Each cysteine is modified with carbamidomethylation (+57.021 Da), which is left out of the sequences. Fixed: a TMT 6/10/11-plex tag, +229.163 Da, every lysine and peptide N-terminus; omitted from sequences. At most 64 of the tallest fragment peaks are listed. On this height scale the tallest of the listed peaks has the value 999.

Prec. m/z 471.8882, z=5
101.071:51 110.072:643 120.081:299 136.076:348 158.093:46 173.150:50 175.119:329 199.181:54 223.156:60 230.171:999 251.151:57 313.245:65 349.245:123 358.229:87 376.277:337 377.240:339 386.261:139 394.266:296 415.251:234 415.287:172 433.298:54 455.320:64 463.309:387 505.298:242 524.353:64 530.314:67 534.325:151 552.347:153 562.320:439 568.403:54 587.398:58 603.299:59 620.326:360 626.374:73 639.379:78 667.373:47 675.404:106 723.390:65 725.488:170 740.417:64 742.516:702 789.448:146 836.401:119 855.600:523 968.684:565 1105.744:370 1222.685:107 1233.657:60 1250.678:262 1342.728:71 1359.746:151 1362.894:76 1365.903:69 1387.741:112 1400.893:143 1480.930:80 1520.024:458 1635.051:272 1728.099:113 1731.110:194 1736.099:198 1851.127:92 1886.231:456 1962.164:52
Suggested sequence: FQDTDGKHLLPKIR
Confidence: confident
Calculated monoisotopic mass: 2354.4043 Da | Error: +0.1 ppm | Backbone bonds with an ion: 10 of 13 | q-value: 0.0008 | Precursor neutral mass: 2354.405 Da
Fragment ions: {"101.07": "Q immonium", "110.07": "H immonium", "120.08": "F immonium", "158.09": "y1-NH3", "175.12": "y1", "223.16": "internal-HL-CO", "230.17": "intact tag", "251.15": "internal-HL", "349.25": "a1", "377.24": "b1", "415.29": "internal-GK", "455.32": "internal-PK", "505.30": "b2", "530.31": "internal-DGK", "552.35": "internal-GKH", "568.40": "internal-LPK", "603.30": "b3-NH3", "620.33": "b3", "667.37": "internal-DGKH", "725.49": "y4-NH3", "742.52": "y4", "836.40": "b5", "855.60": "y5", "968.68": "y6", "1105.74": "y7", "1222.69": "a7", "1233.66": "b7-NH3", "1250.68": "b7", "1359.75": "a8", "1387.74": "b8", "1520.02": "y9", "1635.05": "y10", "1736.10": "y11", "1851.13": "y12", "1962.16": "y13-NH3"}

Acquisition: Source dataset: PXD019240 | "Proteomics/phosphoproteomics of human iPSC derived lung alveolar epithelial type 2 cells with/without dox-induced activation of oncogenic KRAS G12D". Sample source (organism): Homo sapiens. Protease for the digest: trypsin. Spectrometer: Q Exactive HF-X. Fragment peaks have been charge-reduced to 1+ wherever their charge could be determined.